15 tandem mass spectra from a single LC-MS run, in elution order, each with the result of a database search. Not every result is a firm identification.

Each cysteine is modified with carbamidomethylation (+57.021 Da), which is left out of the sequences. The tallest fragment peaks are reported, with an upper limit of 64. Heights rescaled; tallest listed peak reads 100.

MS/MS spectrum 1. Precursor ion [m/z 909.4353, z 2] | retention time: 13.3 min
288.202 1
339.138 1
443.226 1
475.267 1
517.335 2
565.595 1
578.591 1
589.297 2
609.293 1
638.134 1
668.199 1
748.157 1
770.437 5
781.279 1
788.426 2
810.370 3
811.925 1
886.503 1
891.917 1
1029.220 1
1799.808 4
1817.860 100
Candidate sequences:
  AKGETNADAGDKAN[Deamidated]DAIR: 55%
  other: 45%
Measured neutral mass: 1816.856 Da
Peak assignments:
288.202 1 y2
339.138 1 ?
443.226 1 ?
475.267 1 ?
517.335 2 ?
565.595 1 ?
578.591 1 ?
589.297 2 y5
609.293 1 y12^2+
638.134 1 ?
668.199 1 ?
748.157 1 ?
770.437 5 ?
781.279 1 ?
788.426 2 y7
810.370 3 ?
811.925 1 ?
886.503 1 ?
891.917 1 ?
1029.220 1 ?
1799.808 4 ?
1817.860 100 p

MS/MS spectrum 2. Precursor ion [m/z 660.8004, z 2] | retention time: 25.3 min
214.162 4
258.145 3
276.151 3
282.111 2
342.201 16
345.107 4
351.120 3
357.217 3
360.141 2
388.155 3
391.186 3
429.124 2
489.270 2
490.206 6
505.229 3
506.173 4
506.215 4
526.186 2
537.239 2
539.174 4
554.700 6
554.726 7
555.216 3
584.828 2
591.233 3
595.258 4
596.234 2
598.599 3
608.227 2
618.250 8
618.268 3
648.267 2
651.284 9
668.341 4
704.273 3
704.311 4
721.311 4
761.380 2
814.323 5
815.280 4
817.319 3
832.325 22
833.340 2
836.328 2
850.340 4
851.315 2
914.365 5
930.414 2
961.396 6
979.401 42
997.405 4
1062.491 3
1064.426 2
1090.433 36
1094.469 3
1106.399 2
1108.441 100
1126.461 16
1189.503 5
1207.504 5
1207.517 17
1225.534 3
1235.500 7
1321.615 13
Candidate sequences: no confident match
Measured neutral mass: 1319.586 Da

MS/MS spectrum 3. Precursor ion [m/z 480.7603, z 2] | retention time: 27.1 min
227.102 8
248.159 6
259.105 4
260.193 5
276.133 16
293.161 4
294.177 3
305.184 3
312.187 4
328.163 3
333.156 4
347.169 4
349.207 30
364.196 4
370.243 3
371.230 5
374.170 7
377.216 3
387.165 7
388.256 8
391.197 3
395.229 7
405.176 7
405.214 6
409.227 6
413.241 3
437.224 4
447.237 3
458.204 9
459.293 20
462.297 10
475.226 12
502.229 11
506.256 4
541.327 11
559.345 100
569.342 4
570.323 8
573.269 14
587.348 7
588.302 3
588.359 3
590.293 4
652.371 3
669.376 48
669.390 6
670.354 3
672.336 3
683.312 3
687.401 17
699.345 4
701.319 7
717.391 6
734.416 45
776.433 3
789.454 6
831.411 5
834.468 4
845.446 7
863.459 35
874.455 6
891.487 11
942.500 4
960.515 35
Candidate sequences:
  PEFQAQLK: 99%
Share of listed intensity explained: 42%
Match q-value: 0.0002
Measured neutral mass: 959.506 Da
Peak assignments:
227.102 8 b2
248.159 6 ?
259.105 4 ?
260.193 5 y2
276.133 16 ?
293.161 4 ?
294.177 3 y5^2+
305.184 3 ?
312.187 4 ?
328.163 3 internal-QAQ
333.156 4 ?
347.169 4 internal-FQA
349.207 30 ?
364.196 4 ?
370.243 3 y3-18
371.230 5 y3-17
374.170 7 b3
377.216 3 ?
387.165 7 internal-EFQ-18
388.256 8 y3
391.197 3 ?
395.229 7 ?
405.176 7 internal-EFQ
405.214 6 ?
409.227 6 ?
413.241 3 ?
437.224 4 ?
447.237 3 ?
458.204 9 ?
459.293 20 y4
462.297 10 ?
475.226 12 internal-FQAQ
502.229 11 b4
506.256 4 ?
541.327 11 ?
559.345 100 ?
569.342 4 ?
570.323 8 y5-17
573.269 14 b5
587.348 7 y5
588.302 3 ?
588.359 3 ?
590.293 4 ?
652.371 3 ?
669.376 48 ?
669.390 6 ?
670.354 3 ?
672.336 3 ?
683.312 3 b6-18
687.401 17 ?
699.345 4 ?
701.319 7 b6
717.391 6 y6-17
734.416 45 y6
776.433 3 ?
789.454 6 ?
831.411 5 ?
834.468 4 ?
845.446 7 y7-18
863.459 35 y7
874.455 6 ?
891.487 11 ?
942.500 4 ?
960.515 35 p

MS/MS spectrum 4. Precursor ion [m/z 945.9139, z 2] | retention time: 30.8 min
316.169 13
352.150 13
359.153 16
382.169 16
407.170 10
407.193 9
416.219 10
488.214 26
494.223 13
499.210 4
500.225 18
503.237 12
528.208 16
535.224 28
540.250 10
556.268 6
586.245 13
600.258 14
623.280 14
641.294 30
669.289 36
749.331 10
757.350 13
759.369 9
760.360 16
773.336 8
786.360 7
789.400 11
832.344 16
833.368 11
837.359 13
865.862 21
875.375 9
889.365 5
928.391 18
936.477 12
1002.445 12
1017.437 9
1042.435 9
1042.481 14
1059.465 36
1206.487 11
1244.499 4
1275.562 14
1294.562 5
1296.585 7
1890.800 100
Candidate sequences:
  TDYFAAYGQDGPN[Deamidated]GQGTK: 25%
  other: 75%
Measured neutral mass: 1889.813 Da
Peak assignments:
316.169 13 ?
352.150 13 a3
359.153 16 ?
382.169 16 ?
407.170 10 ?
407.193 9 ?
416.219 10 y4-17
488.214 26 ?
494.223 13 ?
499.210 4 ?
500.225 18 ?
503.237 12 ?
528.208 16 ?
535.224 28 ?
540.250 10 ?
556.268 6 ?
586.245 13 ?
600.258 14 ?
623.280 14 ?
641.294 30 a6
669.289 36 b6
749.331 10 ?
757.350 13 ?
759.369 9 y8
760.360 16 ?
773.336 8 ?
786.360 7 ?
789.400 11 ?
832.344 16 b7
833.368 11 ?
837.359 13 ?
865.862 21 ?
875.375 9 ?
889.365 5 b8
928.391 18 ?
936.477 12 ?
1002.445 12 y10
1017.437 9 b9
1042.435 9 y11-17
1042.481 14 ?
1059.465 36 y11
1206.487 11 ?
1244.499 4 ?
1275.562 14 y13-18
1294.562 5 ?
1296.585 7 ?
1890.800 100 p

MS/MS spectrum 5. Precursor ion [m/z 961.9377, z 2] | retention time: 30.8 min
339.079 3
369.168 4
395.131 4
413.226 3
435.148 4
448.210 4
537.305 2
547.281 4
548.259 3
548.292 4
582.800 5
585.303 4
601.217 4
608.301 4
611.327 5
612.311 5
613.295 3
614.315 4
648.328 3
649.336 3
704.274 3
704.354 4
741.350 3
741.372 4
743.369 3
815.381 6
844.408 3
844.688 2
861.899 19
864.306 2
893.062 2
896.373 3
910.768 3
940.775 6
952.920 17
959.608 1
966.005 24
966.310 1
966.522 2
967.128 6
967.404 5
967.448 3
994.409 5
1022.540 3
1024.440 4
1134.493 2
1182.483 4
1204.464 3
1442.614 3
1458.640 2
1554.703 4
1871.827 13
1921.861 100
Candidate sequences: unknown
Measured neutral mass: 1921.861 Da

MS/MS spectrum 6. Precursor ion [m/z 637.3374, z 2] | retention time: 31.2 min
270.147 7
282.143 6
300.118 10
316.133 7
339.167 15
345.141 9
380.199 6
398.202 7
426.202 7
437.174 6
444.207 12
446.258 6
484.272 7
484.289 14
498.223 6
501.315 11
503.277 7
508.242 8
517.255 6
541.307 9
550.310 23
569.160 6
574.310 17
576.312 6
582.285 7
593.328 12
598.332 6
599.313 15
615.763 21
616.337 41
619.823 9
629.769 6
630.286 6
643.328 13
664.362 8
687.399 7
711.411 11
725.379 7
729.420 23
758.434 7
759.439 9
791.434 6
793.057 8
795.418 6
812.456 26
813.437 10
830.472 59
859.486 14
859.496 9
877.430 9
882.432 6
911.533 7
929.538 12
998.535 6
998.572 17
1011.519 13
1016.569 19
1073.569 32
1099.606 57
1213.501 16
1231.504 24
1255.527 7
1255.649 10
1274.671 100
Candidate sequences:
  SST[Dehydrated]SVTLDQVVR: 75%
  SSTS[Dehydrated]VTLDQVVR: 15%
  other: 10%
Positional isomers that this scan does not fully resolve.
Measured neutral mass: 1272.660 Da
Peak assignments under the best match:
270.147 7 ?
282.143 6 ?
300.118 10 ?
316.133 7 ?
339.167 15 ?
345.141 9 b4
380.199 6 ?
398.202 7 ?
426.202 7 b5-18
437.174 6 ?
444.207 12 b5
446.258 6 ?
484.272 7 ?
484.289 14 y4-17
498.223 6 ?
501.315 11 y4
503.277 7 ?
508.242 8 ?
517.255 6 ?
541.307 9 y10-18^2+
550.310 23 y10^2+
569.160 6 ?
574.310 17 ?
576.312 6 ?
582.285 7 ?
593.328 12 ?
598.332 6 y5-18
599.313 15 y5-17
615.763 21 ?
616.337 41 y5
619.823 9 ?
629.769 6 ?
630.286 6 ?
643.328 13 ?
664.362 8 ?
687.399 7 ?
711.411 11 y6-18
725.379 7 ?
729.420 23 y6
758.434 7 ?
759.439 9 ?
791.434 6 ?
793.057 8 ?
795.418 6 ?
812.456 26 y7-18
813.437 10 y7-17
830.472 59 y7
859.486 14 ?
859.496 9 ?
877.430 9 ?
882.432 6 ?
911.533 7 y8-18
929.538 12 y8
998.535 6 ?
998.572 17 y9-18
1011.519 13 ?
1016.569 19 y9
1073.569 32 ?
1099.606 57 y10
1213.501 16 ?
1231.504 24 ?
1255.527 7 ?
1255.649 10 ?
1274.671 100 ?

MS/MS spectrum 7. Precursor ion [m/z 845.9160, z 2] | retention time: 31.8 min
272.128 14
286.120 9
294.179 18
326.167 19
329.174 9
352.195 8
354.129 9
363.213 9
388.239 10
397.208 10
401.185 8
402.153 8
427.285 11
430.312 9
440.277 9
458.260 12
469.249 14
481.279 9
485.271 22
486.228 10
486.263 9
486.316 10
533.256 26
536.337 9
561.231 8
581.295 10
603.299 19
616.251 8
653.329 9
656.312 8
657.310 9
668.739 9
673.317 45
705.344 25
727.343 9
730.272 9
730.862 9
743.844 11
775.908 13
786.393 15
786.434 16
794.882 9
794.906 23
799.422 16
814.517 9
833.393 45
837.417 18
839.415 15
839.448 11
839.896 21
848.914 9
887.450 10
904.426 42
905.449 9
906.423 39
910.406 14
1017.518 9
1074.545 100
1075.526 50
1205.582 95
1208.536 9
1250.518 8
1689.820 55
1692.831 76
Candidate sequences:
  LTQ[Deamidated]AAMGIAQTAGEEAK: 75%
  LTQAAMGIAQTAGEEAK via the M+1 peak: 15%
A deamidated peptide is hard to tell from a heavier isotope of the unmodified one.
Measured neutral mass: 1689.817 Da
Peak assignments under the best match:
272.128 14 ?
286.120 9 ?
294.179 18 ?
326.167 19 b3-18
329.174 9 ?
352.195 8 ?
354.129 9 ?
363.213 9 ?
388.239 10 ?
397.208 10 b4-18
401.185 8 ?
402.153 8 ?
427.285 11 ?
430.312 9 ?
440.277 9 ?
458.260 12 a5
469.249 14 ?
481.279 9 ?
485.271 22 ?
486.228 10 ?
486.263 9 b5
486.316 10 ?
533.256 26 y5
536.337 9 ?
561.231 8 ?
581.295 10 ?
603.299 19 y12^2+
616.251 8 ?
653.329 9 ?
656.312 8 b7-18
657.310 9 ?
668.739 9 ?
673.317 45 ?
705.344 25 y7
727.343 9 ?
730.272 9 ?
730.862 9 ?
743.844 11 ?
775.908 13 ?
786.393 15 ?
786.434 16 ?
794.882 9 ?
794.906 23 ?
799.422 16 ?
814.517 9 ?
833.393 45 y8
837.417 18 p-17^2+
839.415 15 ?
839.448 11 ?
839.896 21 ?
848.914 9 ?
887.450 10 ?
904.426 42 y9
905.449 9 ?
906.423 39 ?
910.406 14 ?
1017.518 9 y10
1074.545 100 y11
1075.526 50 ?
1205.582 95 y12
1208.536 9 ?
1250.518 8 ?
1689.820 55 ?
1692.831 76 ?

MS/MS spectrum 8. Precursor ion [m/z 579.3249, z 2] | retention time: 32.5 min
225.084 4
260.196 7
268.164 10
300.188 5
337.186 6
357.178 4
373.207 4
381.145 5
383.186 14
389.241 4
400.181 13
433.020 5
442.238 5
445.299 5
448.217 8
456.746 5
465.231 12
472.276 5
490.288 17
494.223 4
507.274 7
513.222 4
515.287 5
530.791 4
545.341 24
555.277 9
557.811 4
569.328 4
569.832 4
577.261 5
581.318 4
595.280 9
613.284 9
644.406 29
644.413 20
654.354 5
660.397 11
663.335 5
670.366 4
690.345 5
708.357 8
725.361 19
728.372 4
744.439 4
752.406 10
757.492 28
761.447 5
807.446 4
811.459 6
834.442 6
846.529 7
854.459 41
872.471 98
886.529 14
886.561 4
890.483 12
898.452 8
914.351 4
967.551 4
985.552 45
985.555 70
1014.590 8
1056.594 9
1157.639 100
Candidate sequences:
  TAIE[Dehydrated]TGITELK: 70%
  TAIET[Dehydrated]GITELK: 15%
Positional isomers that this scan does not fully resolve.
Measured neutral mass: 1156.635 Da
Peak assignments under the best match:
225.084 4 ?
260.196 7 y2
268.164 10 b3-18
300.188 5 ?
337.186 6 ?
357.178 4 ?
373.207 4 internal-TGIT
381.145 5 ?
383.186 14 ?
389.241 4 y3
400.181 13 ?
433.020 5 ?
442.238 5 ?
445.299 5 ?
448.217 8 ?
456.746 5 ?
465.231 12 ?
472.276 5 y4-18
490.288 17 y4
494.223 4 ?
507.274 7 ?
513.222 4 ?
515.287 5 ?
530.791 4 ?
545.341 24 ?
555.277 9 b6
557.811 4 ?
569.328 4 ?
569.832 4 ?
577.261 5 ?
581.318 4 ?
595.280 9 ?
613.284 9 ?
644.406 29 ?
644.413 20 ?
654.354 5 ?
660.397 11 y6
663.335 5 ?
670.366 4 ?
690.345 5 ?
708.357 8 ?
725.361 19 ?
728.372 4 ?
744.439 4 ?
752.406 10 ?
757.492 28 ?
761.447 5 y7
807.446 4 ?
811.459 6 ?
834.442 6 ?
846.529 7 ?
854.459 41 y8-18
872.471 98 y8
886.529 14 ?
886.561 4 ?
890.483 12 ?
898.452 8 b9
914.351 4 ?
967.551 4 y9-18
985.552 45 ?
985.555 70 y9
1014.590 8 ?
1056.594 9 y10
1157.639 100 p

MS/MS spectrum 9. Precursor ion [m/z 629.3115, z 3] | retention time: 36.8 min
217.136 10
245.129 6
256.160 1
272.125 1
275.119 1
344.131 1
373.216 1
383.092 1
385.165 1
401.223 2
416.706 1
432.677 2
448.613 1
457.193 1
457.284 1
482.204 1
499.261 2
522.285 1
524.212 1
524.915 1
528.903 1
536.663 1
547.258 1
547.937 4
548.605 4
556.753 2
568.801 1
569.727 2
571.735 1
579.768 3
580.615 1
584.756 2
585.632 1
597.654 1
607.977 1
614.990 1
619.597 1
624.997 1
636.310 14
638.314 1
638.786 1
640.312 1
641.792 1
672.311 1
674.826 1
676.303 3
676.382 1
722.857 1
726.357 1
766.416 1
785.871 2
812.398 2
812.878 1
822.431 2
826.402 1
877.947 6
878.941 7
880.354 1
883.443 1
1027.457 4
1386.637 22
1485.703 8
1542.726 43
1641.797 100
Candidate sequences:
  MIVGVDINPDREEWGR: 99%
Share of listed intensity explained: 77%
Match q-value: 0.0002
Measured neutral mass: 1884.913 Da
Peak assignments:
217.136 10 a2
245.129 6 b2
256.160 1 ?
272.125 1 internal-GVD
275.119 1 ?
344.131 1 ?
373.216 1 ?
383.092 1 ?
385.165 1 ?
401.223 2 b4
416.706 1 y6^2+
432.677 2 ?
448.613 1 ?
457.193 1 ?
457.284 1 ?
482.204 1 ?
499.261 2 ?
522.285 1 ?
524.212 1 ?
524.915 1 ?
528.903 1 ?
536.663 1 ?
547.258 1 y4
547.937 4 y14^3+
548.605 4 ?
556.753 2 ?
568.801 1 ?
569.727 2 ?
571.735 1 ?
579.768 3 y9^2+
580.615 1 ?
584.756 2 ?
585.632 1 y15^3+
597.654 1 ?
607.977 1 ?
614.990 1 ?
619.597 1 ?
624.997 1 ?
636.310 14 y10^2+
638.314 1 ?
638.786 1 ?
640.312 1 ?
641.792 1 ?
672.311 1 ?
674.826 1 ?
676.303 3 y5
676.382 1 ?
722.857 1 ?
726.357 1 ?
766.416 1 ?
785.871 2 ?
812.398 2 y14-18^2+
812.878 1 ?
822.431 2 ?
826.402 1 ?
877.947 6 y15^2+
878.941 7 ?
880.354 1 ?
883.443 1 ?
1027.457 4 y8-17
1386.637 22 y11
1485.703 8 y12
1542.726 43 y13
1641.797 100 y14

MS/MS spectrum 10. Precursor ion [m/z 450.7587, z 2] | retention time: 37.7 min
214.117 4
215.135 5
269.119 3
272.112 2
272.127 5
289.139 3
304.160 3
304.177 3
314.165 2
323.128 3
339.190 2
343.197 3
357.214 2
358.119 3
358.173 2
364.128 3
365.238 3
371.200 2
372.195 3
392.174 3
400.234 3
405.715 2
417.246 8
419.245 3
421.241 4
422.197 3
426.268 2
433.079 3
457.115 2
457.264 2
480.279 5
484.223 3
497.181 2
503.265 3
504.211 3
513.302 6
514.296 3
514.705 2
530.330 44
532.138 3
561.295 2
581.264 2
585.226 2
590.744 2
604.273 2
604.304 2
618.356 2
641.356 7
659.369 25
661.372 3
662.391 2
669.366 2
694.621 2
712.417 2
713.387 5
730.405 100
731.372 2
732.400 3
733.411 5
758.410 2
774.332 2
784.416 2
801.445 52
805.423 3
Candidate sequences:
  VAAELIER: 99%
Share of listed intensity explained: 63%
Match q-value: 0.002
Measured neutral mass: 899.503 Da
Peak assignments:
214.117 4 ?
215.135 5 ?
269.119 3 ?
272.112 2 ?
272.127 5 ?
289.139 3 ?
304.160 3 y2
304.177 3 ?
314.165 2 ?
323.128 3 ?
339.190 2 ?
343.197 3 ?
357.214 2 ?
358.119 3 ?
358.173 2 ?
364.128 3 ?
365.238 3 ?
371.200 2 ?
372.195 3 ?
392.174 3 ?
400.234 3 ?
405.715 2 ?
417.246 8 y3
419.245 3 ?
421.241 4 ?
422.197 3 ?
426.268 2 ?
433.079 3 ?
457.115 2 ?
457.264 2 ?
480.279 5 ?
484.223 3 ?
497.181 2 ?
503.265 3 ?
504.211 3 ?
513.302 6 y4-17
514.296 3 ?
514.705 2 ?
530.330 44 y4
532.138 3 ?
561.295 2 ?
581.264 2 ?
585.226 2 ?
590.744 2 ?
604.273 2 ?
604.304 2 ?
618.356 2 ?
641.356 7 y5-18
659.369 25 y5
661.372 3 ?
662.391 2 ?
669.366 2 ?
694.621 2 ?
712.417 2 ?
713.387 5 y6-17
730.405 100 y6
731.372 2 ?
732.400 3 ?
733.411 5 ?
758.410 2 ?
774.332 2 ?
784.416 2 y7-17
801.445 52 y7
805.423 3 ?

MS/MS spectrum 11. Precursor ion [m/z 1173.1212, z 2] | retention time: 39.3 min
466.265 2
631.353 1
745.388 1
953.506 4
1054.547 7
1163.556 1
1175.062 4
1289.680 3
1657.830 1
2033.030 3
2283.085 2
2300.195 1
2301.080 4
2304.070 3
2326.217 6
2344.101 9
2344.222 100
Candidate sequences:
  GVATRARDIVQETSEAVSGIER via the M+1 peak: 30%
  QAIEALSRGFLAVAAGDGSEARR: 15%
  other: 55%
The fragments do not clearly separate these candidates.
Measured neutral mass: 2344.228 Da (M+1 peak)
Peak assignments under the best match:
466.265 2 ?
631.353 1 ?
745.388 1 ?
953.506 4 ?
1054.547 7 ?
1163.556 1 ?
1175.062 4 ?
1289.680 3 ?
1657.830 1 ?
2033.030 3 ?
2283.085 2 ?
2300.195 1 ?
2301.080 4 ?
2304.070 3 ?
2326.217 6 ?
2344.101 9 ?
2344.222 100 p

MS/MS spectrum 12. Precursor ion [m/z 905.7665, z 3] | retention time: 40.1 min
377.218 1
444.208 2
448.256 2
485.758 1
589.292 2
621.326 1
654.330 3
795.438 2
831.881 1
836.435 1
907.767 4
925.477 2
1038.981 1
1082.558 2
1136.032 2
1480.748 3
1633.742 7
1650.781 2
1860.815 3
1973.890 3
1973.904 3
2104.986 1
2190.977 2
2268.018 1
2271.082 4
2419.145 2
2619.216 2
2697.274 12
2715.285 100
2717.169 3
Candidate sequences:
  AEKDPSILNNPQN[Ammonia-loss]EEEEALYAVMK: 35%
  other: 65%
Measured neutral mass: 2714.278 Da
Peak assignments:
377.218 1 y3
444.208 2 b4
448.256 2 y4
485.758 1 ?
589.292 2 ?
621.326 1 ?
654.330 3 b12^2+
795.438 2 y7
831.881 1 b15^2+
836.435 1 b8-18
907.767 4 ?
925.477 2 ?
1038.981 1 ?
1082.558 2 b10
1136.032 2 ?
1480.748 3 ?
1633.742 7 y14
1650.781 2 ?
1860.815 3 ?
1973.890 3 b18-18
1973.904 3 ?
2104.986 1 b19
2190.977 2 ?
2268.018 1 b20
2271.082 4 ?
2419.145 2 ?
2619.216 2 ?
2697.274 12 ?
2715.285 100 p
2717.169 3 ?

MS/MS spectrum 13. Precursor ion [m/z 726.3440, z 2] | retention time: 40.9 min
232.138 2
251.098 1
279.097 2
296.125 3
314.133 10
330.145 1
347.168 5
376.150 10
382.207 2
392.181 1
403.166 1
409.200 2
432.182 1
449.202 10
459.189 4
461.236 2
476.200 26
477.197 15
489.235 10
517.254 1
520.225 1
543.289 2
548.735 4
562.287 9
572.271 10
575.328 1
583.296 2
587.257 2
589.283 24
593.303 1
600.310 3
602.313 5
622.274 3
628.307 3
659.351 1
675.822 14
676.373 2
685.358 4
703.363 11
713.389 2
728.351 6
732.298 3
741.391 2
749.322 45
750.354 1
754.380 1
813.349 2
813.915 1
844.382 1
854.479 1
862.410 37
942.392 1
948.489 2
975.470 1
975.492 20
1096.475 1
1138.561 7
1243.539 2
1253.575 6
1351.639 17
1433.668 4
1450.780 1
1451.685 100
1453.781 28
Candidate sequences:
  TPDYLICLEDGR: 99%
Share of listed intensity explained: 71%
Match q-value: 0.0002
Measured neutral mass: 1450.673 Da
Peak assignments:
232.138 2 y2
251.098 1 ?
279.097 2 internal-DY
296.125 3 b3-18
314.133 10 b3
330.145 1 y3-17
347.168 5 y3
376.150 10 internal-PDY
382.207 2 ?
392.181 1 internal-DYL
403.166 1 internal-CLE
409.200 2 ?
432.182 1 ?
449.202 10 a4
459.189 4 b4-18
461.236 2 ?
476.200 26 ?
477.197 15 b4
489.235 10 internal-PDYL
517.254 1 ?
520.225 1 ?
543.289 2 ?
548.735 4 ?
562.287 9 ?
572.271 10 b5-18
575.328 1 ?
583.296 2 ?
587.257 2 ?
589.283 24 y5
593.303 1 ?
600.310 3 ?
602.313 5 internal-PDYLI
622.274 3 ?
628.307 3 ?
659.351 1 ?
675.822 14 y11^2+
676.373 2 ?
685.358 4 b6-18
703.363 11 b6
713.389 2 ?
728.351 6 ?
732.298 3 y6-17
741.391 2 ?
749.322 45 y6
750.354 1 ?
754.380 1 ?
813.349 2 ?
813.915 1 ?
844.382 1 y7-18
854.479 1 ?
862.410 37 y7
942.392 1 ?
948.489 2 ?
975.470 1 ?
975.492 20 y8
1096.475 1 ?
1138.561 7 y9
1243.539 2 ?
1253.575 6 y10
1351.639 17 ?
1433.668 4 ?
1450.780 1 ?
1451.685 100 p
1453.781 28 ?

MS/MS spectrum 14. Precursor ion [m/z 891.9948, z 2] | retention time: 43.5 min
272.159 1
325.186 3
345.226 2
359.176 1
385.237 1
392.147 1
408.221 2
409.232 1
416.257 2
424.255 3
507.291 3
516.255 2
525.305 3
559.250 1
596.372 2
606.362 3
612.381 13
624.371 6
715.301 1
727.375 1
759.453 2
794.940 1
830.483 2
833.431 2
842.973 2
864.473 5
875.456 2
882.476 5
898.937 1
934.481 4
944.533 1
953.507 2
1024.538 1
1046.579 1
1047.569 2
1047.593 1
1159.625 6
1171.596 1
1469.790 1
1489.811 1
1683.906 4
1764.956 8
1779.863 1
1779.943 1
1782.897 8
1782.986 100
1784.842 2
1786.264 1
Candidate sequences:
  VPVQTVNTNAFPVAGIR: 99%
Share of listed intensity explained: 72%
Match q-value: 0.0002
Measured neutral mass: 1781.975 Da
Peak assignments:
272.159 1 ?
325.186 3 internal-PVQ
345.226 2 y3
359.176 1 ?
385.237 1 ?
392.147 1 ?
408.221 2 ?
409.232 1 ?
416.257 2 y4
424.255 3 b4
507.291 3 b5-18
516.255 2 ?
525.305 3 b5
559.250 1 ?
596.372 2 a6
606.362 3 b6-18
612.381 13 y6
624.371 6 b6
715.301 1 ?
727.375 1 ?
759.453 2 y7
794.940 1 ?
830.483 2 y8
833.431 2 ?
842.973 2 ?
864.473 5 ?
875.456 2 ?
882.476 5 ?
898.937 1 ?
934.481 4 ?
944.533 1 y9
953.507 2 b9
1024.538 1 b10
1046.579 1 ?
1047.569 2 ?
1047.593 1 ?
1159.625 6 y11
1171.596 1 b11
1469.790 1 y14-18
1489.811 1 ?
1683.906 4 y16
1764.956 8 ?
1779.863 1 ?
1779.943 1 ?
1782.897 8 ?
1782.986 100 p
1784.842 2 ?
1786.264 1 ?

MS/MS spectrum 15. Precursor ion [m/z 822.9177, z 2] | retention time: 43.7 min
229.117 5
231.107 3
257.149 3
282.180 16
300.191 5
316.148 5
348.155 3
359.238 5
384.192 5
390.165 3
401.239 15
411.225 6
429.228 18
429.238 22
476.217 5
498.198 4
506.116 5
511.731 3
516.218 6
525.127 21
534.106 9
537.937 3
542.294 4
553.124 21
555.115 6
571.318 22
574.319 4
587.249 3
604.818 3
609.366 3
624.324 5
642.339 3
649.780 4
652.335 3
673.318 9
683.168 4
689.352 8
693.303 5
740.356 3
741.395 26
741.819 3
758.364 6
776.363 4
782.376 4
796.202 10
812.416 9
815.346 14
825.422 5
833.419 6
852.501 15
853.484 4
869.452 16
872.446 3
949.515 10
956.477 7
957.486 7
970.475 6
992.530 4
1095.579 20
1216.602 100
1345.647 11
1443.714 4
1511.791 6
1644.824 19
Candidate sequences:
  LSVEPYSGAPLFHLD: 99%
Share of listed intensity explained: 53%
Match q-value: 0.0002
Measured neutral mass: 1643.821 Da
Peak assignments:
229.117 5 y2-18
231.107 3 ?
257.149 3 ?
282.180 16 b3-18
300.191 5 b3
316.148 5 internal-SVE
348.155 3 internal-PYS
359.238 5 ?
384.192 5 y3
390.165 3 internal-EPY
401.239 15 a4
411.225 6 b4-18
429.228 18 ?
429.238 22 b4
476.217 5 internal-PYSGA
498.198 4 ?
506.116 5 ?
511.731 3 ?
516.218 6 ?
525.127 21 ?
534.106 9 ?
537.937 3 ?
542.294 4 ?
553.124 21 ?
555.115 6 ?
571.318 22 ?
574.319 4 ?
587.249 3 ?
604.818 3 ?
609.366 3 ?
624.324 5 ?
642.339 3 ?
649.780 4 ?
652.335 3 ?
673.318 9 y12^2+
683.168 4 ?
689.352 8 b6
693.303 5 ?
740.356 3 ?
741.395 26 y6
741.819 3 ?
758.364 6 b7-18
776.363 4 ?
782.376 4 ?
796.202 10 ?
812.416 9 y7
815.346 14 ?
825.422 5 ?
833.419 6 b8
852.501 15 ?
853.484 4 ?
869.452 16 y8
872.446 3 ?
949.515 10 ?
956.477 7 y9
957.486 7 y9 isotope
970.475 6 ?
992.530 4 ?
1095.579 20 ?
1216.602 100 y11
1345.647 11 y12
1443.714 4 ?
1511.791 6 b14
1644.824 19 p

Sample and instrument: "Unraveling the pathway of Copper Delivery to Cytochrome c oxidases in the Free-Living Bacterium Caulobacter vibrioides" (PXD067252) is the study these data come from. Origin (species): Caulobacter vibrioides NA1000. Recorded for this sample: strain: NA1000; material: whole cells. Peptides were produced with trypsin as the protease. These spectra were measured on timsTOF Pro.